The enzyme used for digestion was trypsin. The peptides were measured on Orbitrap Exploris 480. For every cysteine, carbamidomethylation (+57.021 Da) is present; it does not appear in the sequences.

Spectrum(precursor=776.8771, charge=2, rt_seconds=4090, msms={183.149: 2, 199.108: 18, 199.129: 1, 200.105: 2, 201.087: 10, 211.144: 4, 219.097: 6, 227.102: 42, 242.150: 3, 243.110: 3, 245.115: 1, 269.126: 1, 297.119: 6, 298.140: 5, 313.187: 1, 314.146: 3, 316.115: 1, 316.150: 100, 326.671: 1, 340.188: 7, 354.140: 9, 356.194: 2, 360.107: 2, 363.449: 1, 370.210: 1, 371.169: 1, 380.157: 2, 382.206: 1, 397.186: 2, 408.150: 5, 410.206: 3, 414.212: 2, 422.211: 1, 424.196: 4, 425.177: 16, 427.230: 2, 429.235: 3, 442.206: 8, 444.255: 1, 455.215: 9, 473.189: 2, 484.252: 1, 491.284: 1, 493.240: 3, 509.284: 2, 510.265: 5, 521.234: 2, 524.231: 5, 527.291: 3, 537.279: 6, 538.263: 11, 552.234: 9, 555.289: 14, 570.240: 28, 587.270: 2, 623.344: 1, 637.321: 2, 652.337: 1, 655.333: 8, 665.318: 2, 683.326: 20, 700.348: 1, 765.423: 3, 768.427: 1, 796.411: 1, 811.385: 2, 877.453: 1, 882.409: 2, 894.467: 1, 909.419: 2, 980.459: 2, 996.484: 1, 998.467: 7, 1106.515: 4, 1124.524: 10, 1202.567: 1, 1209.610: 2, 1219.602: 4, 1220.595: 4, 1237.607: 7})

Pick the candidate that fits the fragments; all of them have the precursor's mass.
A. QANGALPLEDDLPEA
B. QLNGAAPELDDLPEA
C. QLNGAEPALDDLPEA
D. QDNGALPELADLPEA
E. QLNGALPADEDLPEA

A, namely QANGALPLEDDLPEA.

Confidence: confident, 99%
Identified fragments: 219.097 -> y2 +EA; 316.150 -> y3 +P; 429.235 -> y4 +L; 998.467 -> y9; 200.105 -> b2 +QA; 314.146 -> b3 +N; 371.169 -> b4 +G; 442.206 -> b5 +A; 555.289 -> b6 +L; 652.337 -> b7 +P; 765.423 -> b8 +L; 894.467 -> b9 +E; 1124.524 -> b11 +DD; 1237.607 -> b12 +L; 201.087 -> y2-H2O; 298.140 -> y3-H2O; 980.459 -> y9-H2O; 297.119 -> b3-NH3; 354.140 -> b4-NH3; 424.196 -> b5-H2O; 425.177 -> b5-NH3; 537.279 -> b6-H2O; 538.263 -> b6-NH3; 1106.515 -> b11-H2O; 1219.602 -> b12-H2O; 414.212 -> a5; 527.291 -> a6; 1209.610 -> a12; 183.149 -> int(LP-CO); 199.108 -> int(PE-CO); 211.144 -> int(LP); 227.102 -> int(PE); 242.150 -> int(GAL); 243.110 -> int(ANG); 340.188 -> int(PLE); 356.194 -> int(NGAL); 360.107 -> int(EDD); 455.215 -> int(PLED); 473.189 -> int(LEDD); 570.240 -> int(PLEDD); 683.326 -> int(PLEDDL); 1220.595 -> b12-H2O M+1